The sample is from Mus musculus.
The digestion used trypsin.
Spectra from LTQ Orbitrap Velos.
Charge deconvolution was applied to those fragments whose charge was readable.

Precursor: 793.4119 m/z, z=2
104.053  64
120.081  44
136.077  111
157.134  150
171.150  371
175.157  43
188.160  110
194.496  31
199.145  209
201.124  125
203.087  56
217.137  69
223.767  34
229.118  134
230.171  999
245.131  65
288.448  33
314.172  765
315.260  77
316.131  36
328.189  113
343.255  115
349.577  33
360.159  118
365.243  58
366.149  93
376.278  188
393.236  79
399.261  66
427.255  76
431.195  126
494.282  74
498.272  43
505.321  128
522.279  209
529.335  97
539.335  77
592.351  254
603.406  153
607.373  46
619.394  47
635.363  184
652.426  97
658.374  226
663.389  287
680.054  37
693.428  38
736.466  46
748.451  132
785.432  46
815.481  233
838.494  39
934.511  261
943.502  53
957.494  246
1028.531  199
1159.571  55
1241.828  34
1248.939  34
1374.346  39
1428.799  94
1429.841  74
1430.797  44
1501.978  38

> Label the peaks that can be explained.
505.321 → y2 +K[+229.1629]E
592.351 → y3 +S
663.389 → y4 +A
957.494 → y6 +YM
1028.531 → y7 +A
1159.571 → y8 +M
199.145 → b2 +VV
314.172 → b3 +D
427.255 → b4 +L
171.150 → a2
399.261 → a4
328.189 → internal VDL
360.159 → internal DLM
366.149 → internal MAY
431.195 → internal DLMA
104.053 → immonium M
136.077 → immonium Y
230.171 → whole tag

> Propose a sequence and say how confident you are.
VVDLMAYMASK[+229.1629]E
Certainty: 0.99
Other candidates: -

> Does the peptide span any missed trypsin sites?
1, C-terminal to K11.

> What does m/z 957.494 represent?
The peak at m/z 957.494 is y6: the last 6 residues (YMASKE), charge 1+.

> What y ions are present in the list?
y2, y3, y4, y6, y7 and y8.

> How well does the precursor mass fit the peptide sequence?
Calculation gives m/z 793.4120, hence an error of -0.1 ppm.